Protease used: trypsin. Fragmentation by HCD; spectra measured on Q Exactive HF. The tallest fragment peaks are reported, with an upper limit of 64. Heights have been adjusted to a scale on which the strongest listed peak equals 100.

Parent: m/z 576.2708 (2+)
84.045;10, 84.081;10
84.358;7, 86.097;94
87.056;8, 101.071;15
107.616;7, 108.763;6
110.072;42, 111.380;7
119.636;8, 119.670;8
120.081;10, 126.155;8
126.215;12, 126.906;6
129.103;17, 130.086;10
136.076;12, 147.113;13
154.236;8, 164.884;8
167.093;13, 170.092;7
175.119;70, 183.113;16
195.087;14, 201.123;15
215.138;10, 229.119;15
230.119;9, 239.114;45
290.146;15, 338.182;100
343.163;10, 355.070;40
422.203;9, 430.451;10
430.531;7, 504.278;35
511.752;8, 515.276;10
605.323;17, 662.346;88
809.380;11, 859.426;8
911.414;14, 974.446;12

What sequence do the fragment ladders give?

Given a precursor m/z of 576.2708 and a charge of 2+, the neutral mass equals 1150.527 Da.

y series, reading in from the C-terminus, initial value water plus a proton (19.018):
y1 175.119: +156.101 = R
y2 290.146: +115.027 = D
y4 504.278: +214.132 = tentatively L/I + T, order unknown
y5 605.323: +101.045 = T
y6 662.346: +57.023 = G
y7 809.380: +147.034 = M(+15.99)
From the final y ion to the full peptide (MH+): 342.15 = a gap (residues unknown)

The b ladder begins at 1.007 (a proton) and is read from the N-terminus:
b2 229.119: +228.112 = tentatively D + L/I, or E + V, or M + P, order unknown
b3 343.163: +114.044 = N

Putting the steps together: <gap 228.112>NM(+15.99)GT<gap 214.132>DR. This is not a full sequence.

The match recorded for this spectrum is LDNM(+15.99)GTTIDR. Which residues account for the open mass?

- LD: calculated 228.111, observed 228.112
- TI: calculated 214.132, observed 214.132
The whole peptide comes to 1150.529 Da, against 1150.527 measured.

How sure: 0.99
Peaks accounted for:
ion	m/z
y(1)	175.12
y(2)	290.15
y(4)	504.28
y(5)	605.32
y(6)	662.35
y(7)	809.38
b(2)	229.12
b(3)	343.16
y(8)-CH4SO	859.43
a(2)	201.12
immonium L/I	86.10
immonium N	87.06